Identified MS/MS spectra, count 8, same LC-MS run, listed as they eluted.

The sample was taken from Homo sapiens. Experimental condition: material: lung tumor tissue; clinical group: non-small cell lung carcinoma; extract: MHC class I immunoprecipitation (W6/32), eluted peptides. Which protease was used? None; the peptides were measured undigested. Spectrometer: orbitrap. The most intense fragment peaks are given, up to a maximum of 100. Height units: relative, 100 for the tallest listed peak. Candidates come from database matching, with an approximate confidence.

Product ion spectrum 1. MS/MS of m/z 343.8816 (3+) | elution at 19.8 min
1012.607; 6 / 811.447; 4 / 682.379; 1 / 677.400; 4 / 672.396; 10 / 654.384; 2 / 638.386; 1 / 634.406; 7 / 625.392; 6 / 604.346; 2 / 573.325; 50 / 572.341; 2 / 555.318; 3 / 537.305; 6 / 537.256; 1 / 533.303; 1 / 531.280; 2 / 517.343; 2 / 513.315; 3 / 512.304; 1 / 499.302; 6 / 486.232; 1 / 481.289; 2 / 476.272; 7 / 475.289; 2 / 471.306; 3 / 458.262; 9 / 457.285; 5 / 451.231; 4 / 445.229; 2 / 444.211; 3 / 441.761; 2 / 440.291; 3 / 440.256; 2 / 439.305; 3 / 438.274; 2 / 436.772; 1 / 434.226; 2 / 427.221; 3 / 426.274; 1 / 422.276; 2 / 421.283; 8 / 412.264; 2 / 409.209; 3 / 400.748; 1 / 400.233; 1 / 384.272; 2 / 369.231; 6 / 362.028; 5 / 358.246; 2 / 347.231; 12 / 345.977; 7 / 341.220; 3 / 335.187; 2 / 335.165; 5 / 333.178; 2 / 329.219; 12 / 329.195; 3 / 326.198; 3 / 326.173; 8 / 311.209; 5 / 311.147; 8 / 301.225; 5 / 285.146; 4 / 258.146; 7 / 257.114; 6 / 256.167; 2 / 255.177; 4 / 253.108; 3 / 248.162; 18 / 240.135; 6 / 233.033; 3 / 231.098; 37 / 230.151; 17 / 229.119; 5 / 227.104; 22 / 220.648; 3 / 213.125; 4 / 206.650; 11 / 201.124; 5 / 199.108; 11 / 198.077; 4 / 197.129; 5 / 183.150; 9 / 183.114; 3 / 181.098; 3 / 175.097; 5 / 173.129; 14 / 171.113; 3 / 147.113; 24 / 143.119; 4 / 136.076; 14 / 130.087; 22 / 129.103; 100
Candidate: KTKVPEVTK - 0.99
Interpreted peaks: 129.103 -> y(1)-H2O, 130.087 -> y(1)-NH3, 147.113 -> y(1), 171.113 -> b(3)-NH3^2+, 213.125 -> b(2)-NH3, 220.648 -> b(4)-NH3^2+, 230.151 -> b(2), 248.162 -> y(2), 326.173 -> internal VPE, 329.219 -> y(3)-H2O, 341.220 -> b(3)-NH3, 347.231 -> y(3), 358.246 -> b(3), 400.748 -> y(7)^2+, 426.274 -> internal TKVP, 427.221 -> internal PEVT, 439.305 -> b(4)-H2O, 440.291 -> b(4)-NH3, 458.262 -> y(4)-H2O, 476.272 -> y(4), 555.318 -> y(5)-H2O, 573.325 -> y(5), 654.384 -> y(6)-H2O, 672.396 -> y(6)

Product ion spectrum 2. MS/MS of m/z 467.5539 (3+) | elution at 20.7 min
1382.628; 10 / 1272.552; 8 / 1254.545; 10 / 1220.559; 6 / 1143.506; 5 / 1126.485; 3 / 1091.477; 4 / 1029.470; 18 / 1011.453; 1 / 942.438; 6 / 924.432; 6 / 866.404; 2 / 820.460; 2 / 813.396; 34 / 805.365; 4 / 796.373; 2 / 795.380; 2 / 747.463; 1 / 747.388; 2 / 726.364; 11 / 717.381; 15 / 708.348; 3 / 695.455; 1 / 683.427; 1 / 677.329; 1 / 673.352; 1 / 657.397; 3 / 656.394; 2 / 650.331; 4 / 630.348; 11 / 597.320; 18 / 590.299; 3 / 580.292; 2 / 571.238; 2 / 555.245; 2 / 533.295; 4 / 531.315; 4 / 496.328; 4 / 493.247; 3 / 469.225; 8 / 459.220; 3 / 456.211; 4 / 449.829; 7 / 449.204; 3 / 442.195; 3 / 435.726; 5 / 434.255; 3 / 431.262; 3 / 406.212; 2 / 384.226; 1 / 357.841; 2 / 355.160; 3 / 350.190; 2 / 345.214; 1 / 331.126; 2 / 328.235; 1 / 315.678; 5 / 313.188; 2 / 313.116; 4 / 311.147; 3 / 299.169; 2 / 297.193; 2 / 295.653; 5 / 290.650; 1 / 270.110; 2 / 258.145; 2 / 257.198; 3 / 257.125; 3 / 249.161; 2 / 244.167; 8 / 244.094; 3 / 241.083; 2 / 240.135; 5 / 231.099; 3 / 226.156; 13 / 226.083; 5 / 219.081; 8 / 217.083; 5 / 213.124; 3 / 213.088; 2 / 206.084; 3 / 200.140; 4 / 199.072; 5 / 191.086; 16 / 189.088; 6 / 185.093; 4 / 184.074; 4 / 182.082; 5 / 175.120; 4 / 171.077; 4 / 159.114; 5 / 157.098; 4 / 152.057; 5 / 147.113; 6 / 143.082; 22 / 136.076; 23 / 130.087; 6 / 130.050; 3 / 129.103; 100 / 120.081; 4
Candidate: KENSESEKRMY - 0.99
Interpreted peaks: 136.076 -> immonium Y, 182.082 -> y(1), 240.135 -> b(2)-H2O, 258.145 -> b(2), 290.650 -> y(4)-NH3^2+, 313.116 -> internal ENS-H2O, 331.126 -> internal ENS, 355.160 -> b(3)-NH3, 442.195 -> b(4)-NH3, 459.220 -> b(4), 469.225 -> y(3), 571.238 -> b(5)-NH3, 580.292 -> y(4)-NH3, 597.320 -> y(4), 708.348 -> y(5)-H2O, 726.364 -> y(5), 795.380 -> y(6)-H2O, 796.373 -> y(6)-NH3, 813.396 -> y(6), 924.432 -> y(7)-H2O, 942.438 -> y(7), 1011.453 -> y(8)-H2O, 1029.470 -> y(8), 1126.485 -> y(9)-NH3, 1143.506 -> y(9), 1254.545 -> y(10)-H2O, 1272.552 -> y(10)
Probably co-isolated: SMSPTSTPK/2 at m/z 468.23, with 147.113 -> y(1), 219.081 -> b(2), 244.167 -> y(2), 345.214 -> y(3), 533.295 -> y(5), 630.348 -> y(6), 717.381 -> y(7)

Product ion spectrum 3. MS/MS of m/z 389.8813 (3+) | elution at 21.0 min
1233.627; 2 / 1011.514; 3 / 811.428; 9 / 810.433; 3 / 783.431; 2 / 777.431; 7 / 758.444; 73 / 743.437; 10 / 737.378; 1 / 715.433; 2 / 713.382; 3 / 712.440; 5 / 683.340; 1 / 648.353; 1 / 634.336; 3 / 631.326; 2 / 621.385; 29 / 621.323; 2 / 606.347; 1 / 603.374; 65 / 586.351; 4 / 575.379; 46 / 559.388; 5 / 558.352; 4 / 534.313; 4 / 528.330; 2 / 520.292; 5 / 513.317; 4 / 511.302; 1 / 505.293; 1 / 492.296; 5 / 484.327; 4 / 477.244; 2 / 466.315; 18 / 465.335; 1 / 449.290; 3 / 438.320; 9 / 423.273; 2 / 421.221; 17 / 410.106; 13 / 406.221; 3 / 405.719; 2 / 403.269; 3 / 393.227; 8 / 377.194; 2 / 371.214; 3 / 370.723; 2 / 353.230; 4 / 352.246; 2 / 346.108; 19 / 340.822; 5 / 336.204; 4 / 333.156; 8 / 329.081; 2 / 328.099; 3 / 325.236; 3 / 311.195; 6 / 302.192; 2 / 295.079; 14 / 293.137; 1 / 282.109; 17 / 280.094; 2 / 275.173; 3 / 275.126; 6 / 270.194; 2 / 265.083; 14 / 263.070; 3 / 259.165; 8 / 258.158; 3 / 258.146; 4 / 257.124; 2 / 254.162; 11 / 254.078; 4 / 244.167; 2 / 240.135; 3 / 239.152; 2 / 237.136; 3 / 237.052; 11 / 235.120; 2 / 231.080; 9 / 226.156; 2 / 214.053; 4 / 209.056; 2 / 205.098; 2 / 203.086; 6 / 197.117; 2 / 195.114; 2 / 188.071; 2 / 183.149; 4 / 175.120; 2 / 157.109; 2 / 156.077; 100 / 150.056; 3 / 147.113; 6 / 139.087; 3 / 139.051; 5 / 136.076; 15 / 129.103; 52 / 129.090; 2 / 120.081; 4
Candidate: RTYVNMKQK - 0.90
Interpreted peaks: 129.103 -> y(1)-H2O, 136.076 -> immonium Y, 147.113 -> y(1), 258.146 -> y(2)-NH3, 258.158 -> b(2), 275.173 -> y(2), 393.227 -> a(3), 403.269 -> y(3), 421.221 -> b(3), 492.296 -> a(4), 520.292 -> b(4), 534.313 -> y(4), 631.326 -> y(5)-NH3, 634.336 -> b(5), 648.353 -> y(5)

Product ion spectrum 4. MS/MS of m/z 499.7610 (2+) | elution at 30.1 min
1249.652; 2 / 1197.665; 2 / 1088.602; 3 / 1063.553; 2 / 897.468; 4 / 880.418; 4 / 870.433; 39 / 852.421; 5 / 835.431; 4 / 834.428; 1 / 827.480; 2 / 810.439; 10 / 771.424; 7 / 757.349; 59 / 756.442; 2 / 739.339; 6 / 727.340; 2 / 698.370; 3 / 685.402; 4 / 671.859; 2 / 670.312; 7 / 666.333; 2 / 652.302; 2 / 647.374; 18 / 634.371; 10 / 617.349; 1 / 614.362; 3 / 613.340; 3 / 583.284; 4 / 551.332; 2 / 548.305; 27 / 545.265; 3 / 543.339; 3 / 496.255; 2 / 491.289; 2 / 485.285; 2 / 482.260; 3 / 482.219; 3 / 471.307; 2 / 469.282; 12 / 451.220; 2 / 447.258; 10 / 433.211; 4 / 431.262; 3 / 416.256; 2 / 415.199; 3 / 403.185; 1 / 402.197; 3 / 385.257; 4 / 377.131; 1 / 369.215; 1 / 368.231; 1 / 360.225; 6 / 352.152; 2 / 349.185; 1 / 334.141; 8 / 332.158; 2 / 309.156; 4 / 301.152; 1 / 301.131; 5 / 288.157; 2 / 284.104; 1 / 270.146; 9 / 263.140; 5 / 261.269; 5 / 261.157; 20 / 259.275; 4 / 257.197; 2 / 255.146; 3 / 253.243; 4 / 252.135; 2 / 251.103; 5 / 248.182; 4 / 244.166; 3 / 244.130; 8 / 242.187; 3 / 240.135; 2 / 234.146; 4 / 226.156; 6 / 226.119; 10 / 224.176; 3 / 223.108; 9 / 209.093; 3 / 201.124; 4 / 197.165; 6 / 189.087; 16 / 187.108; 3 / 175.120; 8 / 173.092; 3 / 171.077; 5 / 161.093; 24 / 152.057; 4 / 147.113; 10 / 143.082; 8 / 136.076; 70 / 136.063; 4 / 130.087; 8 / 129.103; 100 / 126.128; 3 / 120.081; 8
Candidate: KLWM[Oxidation]YNK - 0.85
Interpreted peaks: 129.103 -> y(1)-H2O, 130.087 -> y(1)-NH3, 136.076 -> immonium Y, 147.113 -> y(1), 224.176 -> b(2)-H2O, 242.187 -> b(2), 244.130 -> y(2)-NH3, 261.157 -> y(2), 288.157 -> b(4)^2+, 757.349 -> y(5), 852.421 -> b(6), 870.433 -> y(6)

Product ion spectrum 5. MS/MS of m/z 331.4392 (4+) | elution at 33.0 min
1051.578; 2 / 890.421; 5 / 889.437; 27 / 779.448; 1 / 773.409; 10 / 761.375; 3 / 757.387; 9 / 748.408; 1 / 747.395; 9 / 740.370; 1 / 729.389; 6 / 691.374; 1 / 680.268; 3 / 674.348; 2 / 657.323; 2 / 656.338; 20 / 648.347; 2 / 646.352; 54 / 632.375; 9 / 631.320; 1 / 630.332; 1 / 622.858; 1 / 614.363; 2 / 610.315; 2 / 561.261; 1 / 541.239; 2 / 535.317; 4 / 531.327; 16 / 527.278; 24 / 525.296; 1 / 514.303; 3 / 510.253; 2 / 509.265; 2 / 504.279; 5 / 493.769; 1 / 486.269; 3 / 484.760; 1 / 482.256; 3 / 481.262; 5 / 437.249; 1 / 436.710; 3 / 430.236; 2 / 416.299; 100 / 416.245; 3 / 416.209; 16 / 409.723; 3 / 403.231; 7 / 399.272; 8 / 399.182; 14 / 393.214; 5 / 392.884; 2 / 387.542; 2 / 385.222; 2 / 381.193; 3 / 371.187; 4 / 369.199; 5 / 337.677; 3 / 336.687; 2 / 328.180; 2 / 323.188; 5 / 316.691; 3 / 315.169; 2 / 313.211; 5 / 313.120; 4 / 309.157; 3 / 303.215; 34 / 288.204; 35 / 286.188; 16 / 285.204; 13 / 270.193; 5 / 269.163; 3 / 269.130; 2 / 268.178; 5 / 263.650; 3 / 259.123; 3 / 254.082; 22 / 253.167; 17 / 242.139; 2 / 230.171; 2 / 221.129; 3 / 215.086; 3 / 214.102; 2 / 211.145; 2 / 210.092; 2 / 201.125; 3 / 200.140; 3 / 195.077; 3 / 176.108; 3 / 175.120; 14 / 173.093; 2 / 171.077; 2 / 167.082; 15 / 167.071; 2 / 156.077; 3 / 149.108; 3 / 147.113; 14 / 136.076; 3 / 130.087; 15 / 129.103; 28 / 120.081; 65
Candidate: QMRKFTDIRK - 0.99
Interpreted peaks: 120.081 -> immonium F, 129.103 -> y(1)-H2O, 130.087 -> y(1)-NH3, 147.113 -> y(1), 200.140 -> y(3)-NH3^2+, 263.650 -> b(4)-H2O^2+, 270.193 -> internal IR, 285.204 -> y(2)-H2O, 286.188 -> y(2)-NH3, 303.215 -> y(2), 316.691 -> y(5)^2+, 337.677 -> b(5)-NH3^2+, 385.222 -> internal DIR, 392.884 -> b(9)^3+, 399.182 -> b(3)-NH3, 399.272 -> y(3)-NH3, 416.209 -> b(3), 416.245 -> internal MRK, 416.299 -> y(3), 486.269 -> internal TDIR, 514.303 -> y(4)-NH3, 527.278 -> b(4)-NH3, 531.327 -> y(4), 614.363 -> y(5)-H2O, 632.375 -> y(5), 674.348 -> b(5)-NH3, 691.374 -> b(5), 779.448 -> y(6), 889.437 -> b(7)-H2O, 890.421 -> b(7)-NH3

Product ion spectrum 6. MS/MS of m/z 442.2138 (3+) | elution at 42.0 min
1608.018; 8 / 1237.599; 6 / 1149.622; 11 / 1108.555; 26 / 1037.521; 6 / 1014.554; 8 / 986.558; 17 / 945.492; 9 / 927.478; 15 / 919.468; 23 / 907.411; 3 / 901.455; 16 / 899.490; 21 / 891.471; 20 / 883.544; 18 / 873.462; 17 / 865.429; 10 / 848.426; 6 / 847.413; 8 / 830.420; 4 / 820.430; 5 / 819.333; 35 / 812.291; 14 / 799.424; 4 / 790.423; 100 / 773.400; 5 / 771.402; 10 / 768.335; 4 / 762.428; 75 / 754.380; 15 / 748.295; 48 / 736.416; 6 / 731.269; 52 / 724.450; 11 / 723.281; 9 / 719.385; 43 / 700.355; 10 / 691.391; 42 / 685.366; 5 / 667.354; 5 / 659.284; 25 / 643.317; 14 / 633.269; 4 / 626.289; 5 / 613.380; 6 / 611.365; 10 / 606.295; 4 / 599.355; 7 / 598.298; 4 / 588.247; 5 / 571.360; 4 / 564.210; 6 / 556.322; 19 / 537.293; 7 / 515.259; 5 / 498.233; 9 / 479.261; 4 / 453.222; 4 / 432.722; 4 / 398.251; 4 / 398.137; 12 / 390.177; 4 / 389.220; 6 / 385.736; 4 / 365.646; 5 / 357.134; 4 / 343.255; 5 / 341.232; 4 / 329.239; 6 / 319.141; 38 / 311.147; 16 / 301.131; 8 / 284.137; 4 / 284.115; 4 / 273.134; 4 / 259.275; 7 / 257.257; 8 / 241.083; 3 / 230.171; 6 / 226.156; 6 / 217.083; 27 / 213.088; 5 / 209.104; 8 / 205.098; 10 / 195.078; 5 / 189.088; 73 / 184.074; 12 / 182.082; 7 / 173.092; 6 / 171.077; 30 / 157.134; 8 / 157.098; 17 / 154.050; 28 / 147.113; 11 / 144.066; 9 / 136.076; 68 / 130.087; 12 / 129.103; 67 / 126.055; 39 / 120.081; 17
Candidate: SEAIRSQYAHY - 0.98
Interpreted peaks: 136.076 -> immonium Y, 182.082 -> y(1), 189.088 -> a(2), 217.083 -> b(2), 301.131 -> y(2)-H2O, 319.141 -> y(2), 390.177 -> y(3), 754.380 -> b(7)-H2O, 768.335 -> y(6), 907.411 -> y(7)-NH3, 1037.521 -> y(8), 1108.555 -> y(9), 1237.599 -> y(10)

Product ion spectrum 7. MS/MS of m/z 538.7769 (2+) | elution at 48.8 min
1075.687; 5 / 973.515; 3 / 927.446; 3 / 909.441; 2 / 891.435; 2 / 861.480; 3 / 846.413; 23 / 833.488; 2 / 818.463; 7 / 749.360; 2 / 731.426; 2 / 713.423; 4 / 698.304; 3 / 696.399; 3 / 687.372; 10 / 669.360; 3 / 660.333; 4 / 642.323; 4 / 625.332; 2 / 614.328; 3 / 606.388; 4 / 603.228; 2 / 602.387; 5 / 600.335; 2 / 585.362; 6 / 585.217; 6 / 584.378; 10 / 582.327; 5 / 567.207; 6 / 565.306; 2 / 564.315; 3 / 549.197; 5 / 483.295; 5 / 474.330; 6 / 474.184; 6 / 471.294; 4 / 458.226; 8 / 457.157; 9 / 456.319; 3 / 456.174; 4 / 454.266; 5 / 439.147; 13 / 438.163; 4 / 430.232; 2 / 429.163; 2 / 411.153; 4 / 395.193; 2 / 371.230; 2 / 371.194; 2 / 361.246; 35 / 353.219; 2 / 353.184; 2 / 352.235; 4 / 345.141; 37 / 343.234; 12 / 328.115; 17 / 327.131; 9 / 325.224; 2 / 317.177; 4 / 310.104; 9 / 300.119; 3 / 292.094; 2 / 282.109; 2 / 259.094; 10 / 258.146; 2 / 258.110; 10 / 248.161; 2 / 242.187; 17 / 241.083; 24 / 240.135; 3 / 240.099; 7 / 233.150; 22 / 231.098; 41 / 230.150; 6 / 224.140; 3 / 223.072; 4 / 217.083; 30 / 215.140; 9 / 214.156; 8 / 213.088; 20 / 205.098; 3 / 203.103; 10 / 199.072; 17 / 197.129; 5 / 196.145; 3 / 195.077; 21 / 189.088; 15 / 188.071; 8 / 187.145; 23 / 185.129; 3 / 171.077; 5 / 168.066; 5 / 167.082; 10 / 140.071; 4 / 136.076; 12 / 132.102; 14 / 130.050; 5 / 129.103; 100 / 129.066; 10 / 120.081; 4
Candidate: EESEQIKTL - 0.99
Interpreted peaks: 132.102 -> y(1), 215.140 -> y(2)-H2O, 231.098 -> a(2), 233.150 -> y(2), 241.083 -> b(2)-H2O, 259.094 -> b(2), 327.131 -> internal SEQ-H2O, 328.115 -> b(3)-H2O, 343.234 -> y(3)-H2O, 345.141 -> internal SEQ, 353.184 -> internal EQI-H2O, 361.246 -> y(3), 371.194 -> internal EQI, 456.319 -> y(4)-H2O, 457.157 -> b(4)-H2O, 458.226 -> internal SEQI, 471.294 -> internal QIKT, 474.184 -> internal ESEQ, 474.330 -> y(4), 584.378 -> y(5)-H2O, 585.217 -> b(5)-H2O, 585.362 -> y(5)-NH3, 602.387 -> y(5), 603.228 -> b(5), 698.304 -> b(6)-H2O, 713.423 -> y(6)-H2O, 731.426 -> y(6), 818.463 -> y(7), 927.446 -> b(8)-H2O

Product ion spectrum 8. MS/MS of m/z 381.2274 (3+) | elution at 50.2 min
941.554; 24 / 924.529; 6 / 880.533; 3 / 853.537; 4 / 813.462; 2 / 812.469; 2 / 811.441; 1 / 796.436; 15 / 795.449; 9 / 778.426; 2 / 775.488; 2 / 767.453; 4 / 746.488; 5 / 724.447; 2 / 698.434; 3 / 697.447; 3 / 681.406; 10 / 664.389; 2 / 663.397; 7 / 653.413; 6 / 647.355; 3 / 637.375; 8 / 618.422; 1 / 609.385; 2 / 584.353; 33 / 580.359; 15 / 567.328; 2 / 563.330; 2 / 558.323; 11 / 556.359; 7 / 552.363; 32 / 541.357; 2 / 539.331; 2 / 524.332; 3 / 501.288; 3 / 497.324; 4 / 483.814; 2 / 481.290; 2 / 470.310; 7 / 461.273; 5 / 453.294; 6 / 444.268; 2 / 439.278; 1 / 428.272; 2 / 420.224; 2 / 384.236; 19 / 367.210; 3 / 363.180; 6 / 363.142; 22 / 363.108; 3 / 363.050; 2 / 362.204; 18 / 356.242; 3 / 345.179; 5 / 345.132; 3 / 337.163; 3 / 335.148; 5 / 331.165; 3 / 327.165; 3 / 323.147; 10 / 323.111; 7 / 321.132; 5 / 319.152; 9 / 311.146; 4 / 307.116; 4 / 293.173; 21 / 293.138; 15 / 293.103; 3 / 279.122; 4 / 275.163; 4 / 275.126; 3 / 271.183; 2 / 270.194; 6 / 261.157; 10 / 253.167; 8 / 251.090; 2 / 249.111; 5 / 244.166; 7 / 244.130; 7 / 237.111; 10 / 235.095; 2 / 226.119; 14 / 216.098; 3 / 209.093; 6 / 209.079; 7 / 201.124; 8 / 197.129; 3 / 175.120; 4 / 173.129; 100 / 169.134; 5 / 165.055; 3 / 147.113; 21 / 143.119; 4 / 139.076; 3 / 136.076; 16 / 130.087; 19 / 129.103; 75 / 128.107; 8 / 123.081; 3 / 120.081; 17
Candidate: SILRNPVTNK - 0.99
Interpreted peaks: 129.103 -> y(1)-H2O, 130.087 -> y(1)-NH3, 147.113 -> y(1), 173.129 -> a(2), 201.124 -> b(2), 244.130 -> y(2)-NH3, 261.157 -> y(2), 345.179 -> y(3)-NH3, 362.204 -> y(3), 384.236 -> internal LRN, 461.273 -> y(4), 470.310 -> b(4), 481.290 -> internal LRNP, 497.324 -> internal ILRN, 556.359 -> a(5), 558.323 -> y(5), 567.328 -> b(5)-NH3, 584.353 -> b(5), 653.413 -> a(6), 663.397 -> b(6)-H2O, 681.406 -> b(6), 811.441 -> y(7)-NH3, 924.529 -> y(8)-NH3, 941.554 -> y(8)